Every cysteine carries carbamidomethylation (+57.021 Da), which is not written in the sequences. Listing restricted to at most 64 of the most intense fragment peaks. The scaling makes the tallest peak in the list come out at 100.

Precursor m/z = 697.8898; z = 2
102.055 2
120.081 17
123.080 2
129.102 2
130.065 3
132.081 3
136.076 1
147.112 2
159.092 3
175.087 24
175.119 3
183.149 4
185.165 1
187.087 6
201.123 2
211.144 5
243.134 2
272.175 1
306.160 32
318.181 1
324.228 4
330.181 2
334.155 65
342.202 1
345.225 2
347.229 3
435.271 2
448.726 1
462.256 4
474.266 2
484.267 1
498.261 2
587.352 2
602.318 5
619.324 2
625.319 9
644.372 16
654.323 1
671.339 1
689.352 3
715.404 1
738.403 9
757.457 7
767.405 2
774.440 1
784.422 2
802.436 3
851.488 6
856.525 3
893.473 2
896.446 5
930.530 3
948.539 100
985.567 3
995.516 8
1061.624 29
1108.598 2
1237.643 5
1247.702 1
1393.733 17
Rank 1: FWLPLLYDSLK
Posterior probability: 99%
Alternatives: none close
Mods: none | Chemical formula: C71H103N13O16 | Theoretical neutral mass: 1393.7646 Da | Precursor error: +0.3 ppm | Backbone bonds with an ion: 9 of 10 | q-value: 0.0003 | Stretches of unproven order: S9-L10
Peak assignments: Imm-F 120.081 | y1-H2O 129.102 | Imm-Y 136.076 | y1 147.112 | Imm-W 159.092 | int. LP-CO 183.149 | int. SL 201.123 | int. LP 211.144 | a2 306.160 | int. LPL 324.228 | b2 334.155 | y3 347.229 | y4 462.256 | int. PLLYD 602.318 | y5 625.319 | int. PLLYDS 689.352 | y6 738.403 | y7 851.488 | y8-H2O 930.530 | y8 948.539 | y9 1061.624 | y10 1247.702

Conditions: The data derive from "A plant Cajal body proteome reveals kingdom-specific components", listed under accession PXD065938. Derived from Nicotiana benthamiana. Recorded for this sample: material: leaf nuclear fractions and isolated Cajal bodies; extract: fluorescence-activated sorted nuclei and particles, crosslink reversed; method: label-free, Orbitrap Exploris 480, top20 HCD; pooled peak list. Proteolytic enzyme: trypsin. Charge deconvolution was applied to those fragments whose charge was readable.